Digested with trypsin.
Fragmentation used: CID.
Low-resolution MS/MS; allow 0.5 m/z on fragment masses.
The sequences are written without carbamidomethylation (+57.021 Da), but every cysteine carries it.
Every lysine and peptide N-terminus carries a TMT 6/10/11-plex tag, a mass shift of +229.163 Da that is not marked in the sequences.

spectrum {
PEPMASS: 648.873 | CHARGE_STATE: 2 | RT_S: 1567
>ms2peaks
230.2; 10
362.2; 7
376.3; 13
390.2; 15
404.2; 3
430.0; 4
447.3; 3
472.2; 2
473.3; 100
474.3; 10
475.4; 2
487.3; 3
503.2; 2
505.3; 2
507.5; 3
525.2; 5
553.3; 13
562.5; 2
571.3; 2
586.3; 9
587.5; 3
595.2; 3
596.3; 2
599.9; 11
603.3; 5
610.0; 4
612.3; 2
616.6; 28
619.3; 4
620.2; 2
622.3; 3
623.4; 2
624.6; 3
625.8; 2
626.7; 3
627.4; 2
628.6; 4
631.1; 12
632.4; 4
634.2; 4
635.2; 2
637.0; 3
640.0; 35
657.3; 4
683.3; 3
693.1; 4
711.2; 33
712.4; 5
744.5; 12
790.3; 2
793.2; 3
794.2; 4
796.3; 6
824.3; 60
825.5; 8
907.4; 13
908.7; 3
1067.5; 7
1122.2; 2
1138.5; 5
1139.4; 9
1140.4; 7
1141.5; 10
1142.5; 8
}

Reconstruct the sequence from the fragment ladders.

The precursor at m/z 648.873 with charge 2+ has a neutral mass of 1295.731 Da.

In the y series, reading runs from the C-terminus and begins at water plus a proton (19.018):
y1 376.3: +357.3 = K(+229.16)
y2 473.3: +97.0 = P
y3 586.3: +113.0 = L/I
y4 657.3: +71.0 = A
y5 744.5: +87.2 = S
y6 907.4: +162.9 = Y
The gap from the last y ion to the whole peptide (MH+) is 389.3, which corresponds to C(+57.02) with the terminal +229.16

b-ion series, N-terminus onward, starting at 1.007 (a proton):
b1 390.2: +389.2 = C(+57.02) with the terminal +229.16
b2 553.3: +163.1 = Y
b4 711.2: +157.9 = maybe A + S, or G + T; order not shown
b5 824.3: +113.1 = L/I
Last b ion to MH+ minus water: 454.4 = maybe K(+229.16) + P; order not shown

With a calculated mass of 1295.731 Da, CYSAIPK is the matched peptide. The mass differences alone cannot distinguish L from I.

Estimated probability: 0.99
Identified fragments: 362.2 -> a1, 376.3 -> y1, 390.2 -> b1, 473.3 -> y2, 474.3 -> y2 M+1, 525.2 -> a2, 553.3 -> b2, 586.3 -> y3, 587.5 -> y3 M+1, 612.3 -> a3, 622.3 -> b3-H2O, 640.0 -> p-H2O++, 657.3 -> y4, 711.2 -> b4, 712.4 -> b4 M+1, 744.5 -> y5, 824.3 -> b5, 825.5 -> b5 M+1, 907.4 -> y6